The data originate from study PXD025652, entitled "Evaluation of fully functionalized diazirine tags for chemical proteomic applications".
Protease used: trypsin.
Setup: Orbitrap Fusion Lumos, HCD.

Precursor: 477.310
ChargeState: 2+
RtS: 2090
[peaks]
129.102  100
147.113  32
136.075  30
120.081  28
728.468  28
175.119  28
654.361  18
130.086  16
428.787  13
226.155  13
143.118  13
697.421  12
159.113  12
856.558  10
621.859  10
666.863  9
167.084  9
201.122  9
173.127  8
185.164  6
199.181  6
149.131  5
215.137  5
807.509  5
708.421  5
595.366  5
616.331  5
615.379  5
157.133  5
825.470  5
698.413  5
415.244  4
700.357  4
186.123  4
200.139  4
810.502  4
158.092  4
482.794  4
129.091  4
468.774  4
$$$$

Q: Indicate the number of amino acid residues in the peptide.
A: Residues: 8.

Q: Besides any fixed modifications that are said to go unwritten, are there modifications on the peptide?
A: No modifications to list.

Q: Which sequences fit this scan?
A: PKIQQLVK, 95%

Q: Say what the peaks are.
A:
| m/z | ion |
|---|---|
| 129.102 | y1-H2O |
| 130.086 | y1-NH3 |
| 147.113 | y1 |
| 226.155 | b2 |
| 428.787 | y7^2 |
| 595.366 | b5 |
| 615.379 | y5 |
| 728.468 | y6 |
| 807.509 | b7 |
| 856.558 | y7 |